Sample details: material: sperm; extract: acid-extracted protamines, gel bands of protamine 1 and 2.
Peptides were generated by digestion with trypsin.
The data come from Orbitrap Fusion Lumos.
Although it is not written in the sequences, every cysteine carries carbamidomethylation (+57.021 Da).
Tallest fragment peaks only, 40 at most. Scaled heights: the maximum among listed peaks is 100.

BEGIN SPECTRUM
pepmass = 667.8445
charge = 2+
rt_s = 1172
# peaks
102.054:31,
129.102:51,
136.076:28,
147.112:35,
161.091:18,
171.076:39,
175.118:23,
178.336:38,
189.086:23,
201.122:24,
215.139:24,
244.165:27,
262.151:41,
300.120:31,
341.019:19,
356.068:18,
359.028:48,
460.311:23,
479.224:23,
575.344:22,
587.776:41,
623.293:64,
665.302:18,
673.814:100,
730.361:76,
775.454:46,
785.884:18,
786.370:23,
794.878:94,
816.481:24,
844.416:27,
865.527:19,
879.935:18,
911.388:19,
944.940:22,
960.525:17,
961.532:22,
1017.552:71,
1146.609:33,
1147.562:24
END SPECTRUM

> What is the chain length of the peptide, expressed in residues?
Number of residues: 13.

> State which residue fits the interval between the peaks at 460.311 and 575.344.
Observed difference: 115.033. Matching residue: aspartate (D). Residue mass: 115.027.

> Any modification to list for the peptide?
Nope.

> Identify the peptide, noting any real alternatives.
STEGGQSLDSLIK, probability 99%

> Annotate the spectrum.
* 102.054 = imm E
* 129.102 = y1-H2O+
* 147.112 = y1+
* 161.091 = a2+
* 171.076 = b2-H2O+
* 189.086 = b2+
* 300.120 = b3-H2O+
* 460.311 = y4+
* 575.344 = y5+
* 775.454 = y7+
* 960.525 = y9+
* 1017.552 = y10+

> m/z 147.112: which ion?
At m/z 147.112: y1+, corresponding to the last residue (K), charge 1+.